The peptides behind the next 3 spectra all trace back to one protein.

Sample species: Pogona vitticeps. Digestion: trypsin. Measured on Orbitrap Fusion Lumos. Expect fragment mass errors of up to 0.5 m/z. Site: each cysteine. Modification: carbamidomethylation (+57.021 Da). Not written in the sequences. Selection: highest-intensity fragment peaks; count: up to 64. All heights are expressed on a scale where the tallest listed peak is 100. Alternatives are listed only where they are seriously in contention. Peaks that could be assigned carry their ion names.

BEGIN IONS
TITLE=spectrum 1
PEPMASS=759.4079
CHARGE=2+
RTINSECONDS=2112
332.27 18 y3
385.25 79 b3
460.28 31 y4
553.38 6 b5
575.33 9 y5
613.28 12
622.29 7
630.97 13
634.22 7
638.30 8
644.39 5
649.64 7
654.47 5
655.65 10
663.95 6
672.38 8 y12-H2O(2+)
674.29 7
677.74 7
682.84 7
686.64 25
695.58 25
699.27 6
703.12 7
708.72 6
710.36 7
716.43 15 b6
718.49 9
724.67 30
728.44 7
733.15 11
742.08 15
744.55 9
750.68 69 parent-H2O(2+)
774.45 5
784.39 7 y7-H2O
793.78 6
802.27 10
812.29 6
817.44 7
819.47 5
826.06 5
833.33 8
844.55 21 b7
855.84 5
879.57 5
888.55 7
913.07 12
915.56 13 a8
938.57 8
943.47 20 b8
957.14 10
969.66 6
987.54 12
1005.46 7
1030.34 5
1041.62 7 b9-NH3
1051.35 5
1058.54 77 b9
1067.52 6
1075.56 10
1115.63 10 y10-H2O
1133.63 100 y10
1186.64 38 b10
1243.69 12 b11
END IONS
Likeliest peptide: RLDPAYQVDKGQK (secure)

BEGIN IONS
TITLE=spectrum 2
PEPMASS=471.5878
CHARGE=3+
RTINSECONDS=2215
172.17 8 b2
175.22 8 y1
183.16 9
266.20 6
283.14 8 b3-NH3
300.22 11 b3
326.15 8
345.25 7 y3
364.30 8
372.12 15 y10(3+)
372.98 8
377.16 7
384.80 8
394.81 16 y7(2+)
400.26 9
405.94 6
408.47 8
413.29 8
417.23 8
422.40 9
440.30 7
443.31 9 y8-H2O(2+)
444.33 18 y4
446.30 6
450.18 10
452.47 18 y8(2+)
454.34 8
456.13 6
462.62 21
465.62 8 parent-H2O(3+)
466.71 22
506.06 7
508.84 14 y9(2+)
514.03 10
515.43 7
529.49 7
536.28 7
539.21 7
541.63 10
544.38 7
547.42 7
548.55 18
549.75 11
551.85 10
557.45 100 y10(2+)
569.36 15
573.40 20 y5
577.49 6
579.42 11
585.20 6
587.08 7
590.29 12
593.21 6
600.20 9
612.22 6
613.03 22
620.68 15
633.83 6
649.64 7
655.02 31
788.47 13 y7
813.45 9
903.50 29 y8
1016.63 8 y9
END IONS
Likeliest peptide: NGQPLDSKEVAVR (secure)

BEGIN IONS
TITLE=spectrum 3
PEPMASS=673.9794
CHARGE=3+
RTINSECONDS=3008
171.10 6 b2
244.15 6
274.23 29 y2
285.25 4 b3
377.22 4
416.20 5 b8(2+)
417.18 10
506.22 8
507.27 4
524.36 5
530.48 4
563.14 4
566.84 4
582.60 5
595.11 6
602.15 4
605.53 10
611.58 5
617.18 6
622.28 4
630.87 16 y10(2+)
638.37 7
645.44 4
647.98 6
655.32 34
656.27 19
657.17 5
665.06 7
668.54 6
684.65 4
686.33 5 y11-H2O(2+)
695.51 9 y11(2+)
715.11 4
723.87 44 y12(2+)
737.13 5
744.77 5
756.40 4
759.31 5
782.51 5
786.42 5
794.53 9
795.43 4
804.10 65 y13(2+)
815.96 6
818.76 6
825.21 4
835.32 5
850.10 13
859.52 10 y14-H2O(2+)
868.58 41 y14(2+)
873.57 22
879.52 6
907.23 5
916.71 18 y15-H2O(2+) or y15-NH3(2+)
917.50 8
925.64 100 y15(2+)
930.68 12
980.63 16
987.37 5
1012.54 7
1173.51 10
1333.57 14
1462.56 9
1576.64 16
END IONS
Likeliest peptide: AVNECGEAEIECRLDVR (secure)

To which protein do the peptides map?
Myosin-binding protein C, cardiac-type (MYBPC3, A0ABM5F9V1).

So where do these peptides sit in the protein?
RLDPAYQVDKGQK (383-395), NGQPLDSKEVAVR (1025-1037), AVNECGEAEIECRLDVR (1270-1286).

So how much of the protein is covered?
Of 1289 residues, they cover 43 (3%).